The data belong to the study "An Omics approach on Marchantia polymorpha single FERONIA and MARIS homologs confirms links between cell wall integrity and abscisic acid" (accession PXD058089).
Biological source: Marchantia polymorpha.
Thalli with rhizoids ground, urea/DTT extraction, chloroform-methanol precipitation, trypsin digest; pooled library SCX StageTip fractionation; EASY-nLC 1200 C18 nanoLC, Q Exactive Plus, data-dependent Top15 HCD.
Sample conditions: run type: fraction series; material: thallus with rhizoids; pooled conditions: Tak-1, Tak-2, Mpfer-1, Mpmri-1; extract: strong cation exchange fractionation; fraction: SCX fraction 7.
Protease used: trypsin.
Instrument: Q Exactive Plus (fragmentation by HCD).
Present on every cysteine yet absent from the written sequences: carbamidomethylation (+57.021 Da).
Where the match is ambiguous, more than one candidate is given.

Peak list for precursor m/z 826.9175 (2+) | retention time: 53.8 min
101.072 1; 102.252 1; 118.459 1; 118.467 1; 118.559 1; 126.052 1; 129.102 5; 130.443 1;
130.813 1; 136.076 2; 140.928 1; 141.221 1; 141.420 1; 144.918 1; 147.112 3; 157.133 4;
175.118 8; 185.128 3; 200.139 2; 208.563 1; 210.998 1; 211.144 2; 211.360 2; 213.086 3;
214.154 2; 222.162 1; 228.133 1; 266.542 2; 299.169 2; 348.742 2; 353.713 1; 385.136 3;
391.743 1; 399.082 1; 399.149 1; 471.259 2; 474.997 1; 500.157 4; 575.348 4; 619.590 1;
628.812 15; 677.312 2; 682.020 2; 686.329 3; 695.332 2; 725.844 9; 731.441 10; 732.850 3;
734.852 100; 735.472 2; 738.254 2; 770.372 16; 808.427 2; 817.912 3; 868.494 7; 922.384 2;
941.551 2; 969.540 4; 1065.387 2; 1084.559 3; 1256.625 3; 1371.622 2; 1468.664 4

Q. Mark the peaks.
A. 175.118 = y1; 575.348 = y5; 731.441 = y7; 868.494 = y8; 969.540 = y9; 1084.559 = y10; 1256.625 = y12; 628.812 = y12^2; 686.329 = y13^2; 734.852 = y14^2; 770.372 = y15^2; 185.128 = b2; 922.384 = b9; 677.312 = y13-H2O^2; 725.844 = y14-H2O^2; 157.133 = a2; 817.912 = precursor-H2O^2; 213.086 = int PD; 385.136 = int PDGD; 500.157 = int PDGDD

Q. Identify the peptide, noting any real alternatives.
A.
1) LAPDGDDTHGVSTLVR: secure, 99%

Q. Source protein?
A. non-specific serine/threonine protein kinase (AXG93_2190s1300, A0A176WGF7), residues 805 to 820 (shared; other genes: 1).